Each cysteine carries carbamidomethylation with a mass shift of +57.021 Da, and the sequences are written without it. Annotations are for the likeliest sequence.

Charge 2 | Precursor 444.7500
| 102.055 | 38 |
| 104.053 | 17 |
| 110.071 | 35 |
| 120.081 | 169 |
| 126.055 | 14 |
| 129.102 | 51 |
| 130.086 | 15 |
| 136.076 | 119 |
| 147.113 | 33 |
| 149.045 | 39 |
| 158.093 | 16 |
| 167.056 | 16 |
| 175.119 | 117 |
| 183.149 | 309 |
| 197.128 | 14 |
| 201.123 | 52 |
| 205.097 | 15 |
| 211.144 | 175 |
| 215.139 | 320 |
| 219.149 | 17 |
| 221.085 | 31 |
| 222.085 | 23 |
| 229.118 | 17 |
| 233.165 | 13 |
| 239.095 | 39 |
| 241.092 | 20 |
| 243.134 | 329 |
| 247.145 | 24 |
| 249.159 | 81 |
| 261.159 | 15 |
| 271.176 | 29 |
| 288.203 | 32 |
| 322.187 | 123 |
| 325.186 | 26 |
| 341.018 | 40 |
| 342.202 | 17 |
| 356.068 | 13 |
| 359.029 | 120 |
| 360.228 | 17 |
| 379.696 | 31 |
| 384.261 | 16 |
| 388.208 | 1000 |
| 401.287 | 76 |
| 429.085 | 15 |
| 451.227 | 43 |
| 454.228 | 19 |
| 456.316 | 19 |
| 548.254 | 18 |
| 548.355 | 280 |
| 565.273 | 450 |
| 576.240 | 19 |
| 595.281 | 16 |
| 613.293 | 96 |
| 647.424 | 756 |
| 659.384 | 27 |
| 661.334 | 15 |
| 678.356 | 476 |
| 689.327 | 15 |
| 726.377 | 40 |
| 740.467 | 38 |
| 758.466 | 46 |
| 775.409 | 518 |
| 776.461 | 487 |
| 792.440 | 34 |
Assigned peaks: 175.119 is y1 +R | 322.187 is y2 +F | 451.227 is y3 +E | 565.273 is y4 +N | 678.356 is y5 +L | 775.409 is y6 +P | 388.208 is y6++ | 211.144 is b2 +IP | 158.093 is y1-NH3 | 661.334 is y5-NH3 | 379.696 is y6-NH3++ | 183.149 is a2 | 325.186 is int. PLN | 454.228 is int. PLNE | 102.055 is E immonium | 120.081 is F immonium
Possible identities:
* IPLNEFR (very high)
PTMs: none
Calculated monoisotopic mass: 887.4865 Da
Error: -1.2 ppm
Measured neutral mass: 887.485 Da
Peptide ends: one end was not made by the enzyme
Order taken from the database: none

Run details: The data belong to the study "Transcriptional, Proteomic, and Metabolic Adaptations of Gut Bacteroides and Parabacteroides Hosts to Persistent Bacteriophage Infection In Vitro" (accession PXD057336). Protease for the digest: trypsin. Peptides were fragmented with HCD and the spectra were recorded on Orbitrap Exploris 480.